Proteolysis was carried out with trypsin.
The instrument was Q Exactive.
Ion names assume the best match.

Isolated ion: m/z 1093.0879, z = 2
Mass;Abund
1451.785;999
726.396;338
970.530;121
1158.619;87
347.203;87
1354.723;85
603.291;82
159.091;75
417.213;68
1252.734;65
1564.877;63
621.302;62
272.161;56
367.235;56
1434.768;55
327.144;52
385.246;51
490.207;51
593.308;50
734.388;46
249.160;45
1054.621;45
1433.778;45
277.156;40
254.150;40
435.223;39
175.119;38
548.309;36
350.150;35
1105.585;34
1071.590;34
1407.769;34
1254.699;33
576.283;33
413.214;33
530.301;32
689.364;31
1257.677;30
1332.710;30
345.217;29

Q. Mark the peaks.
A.
175.119  y1
347.203  y3
689.364  y6
970.530  y9
1071.590  y10
1158.619  y11
1257.677  y12
1354.723  y13
1451.785  y14
726.396  y14²⁺
1564.877  y15
277.156  b2
621.302  b5
734.388  b6
1433.778  y14-H2O
1434.768  y14-NH3
603.291  b5-H2O
1407.769  b13-H2O
249.160  a2
593.308  a5
254.150  internal SAL-H2O
272.161  internal SAL
350.150  internal YW
159.091  Imm-W

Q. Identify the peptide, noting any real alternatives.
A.
- LYWSALPPVSTPLAQVDATR: near certain

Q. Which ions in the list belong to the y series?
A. y1, y3, y6, y9, y10, y11, y12, y13, y14 and y15.

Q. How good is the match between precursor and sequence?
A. Taking 1093.0862 as the calculated m/z, the error equals +1.5 ppm.